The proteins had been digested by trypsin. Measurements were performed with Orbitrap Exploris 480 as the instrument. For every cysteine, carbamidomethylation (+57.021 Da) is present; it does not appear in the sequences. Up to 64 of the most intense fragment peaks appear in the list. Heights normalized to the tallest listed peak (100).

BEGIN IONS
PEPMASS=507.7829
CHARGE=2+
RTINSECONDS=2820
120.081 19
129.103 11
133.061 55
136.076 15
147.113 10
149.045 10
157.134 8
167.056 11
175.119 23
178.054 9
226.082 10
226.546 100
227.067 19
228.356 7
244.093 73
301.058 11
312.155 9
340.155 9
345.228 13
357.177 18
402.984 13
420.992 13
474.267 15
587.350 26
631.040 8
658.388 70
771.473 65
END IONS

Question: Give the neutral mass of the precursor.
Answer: (m/z − 1.00728) × 2 = 1013.551 Da.

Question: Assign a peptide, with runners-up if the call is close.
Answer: DQLALEVAR
Match confidence: 99%
Runners-up: none found

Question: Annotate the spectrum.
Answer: y1+ at 175.12; y3+ at 345.23; y4+ at 474.27; y5+ at 587.35; y6+ at 658.39; y7+ at 771.47; b2+ at 244.09; b3+ at 357.18; b2-H2O+ at 226.08; b2-NH3+ at 227.07

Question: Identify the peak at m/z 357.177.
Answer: The ion b3+ gives the peak at m/z 357.177; it corresponds to the first 3 residues (DQL), charge 1+.

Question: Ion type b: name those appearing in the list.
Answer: b2 and b3.

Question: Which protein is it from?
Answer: TauD/TfdA-like domain-containing protein (FOMPIDRAFT_1046262, S8FT35, Fomitopsis schrenkii), residues 108 to 116.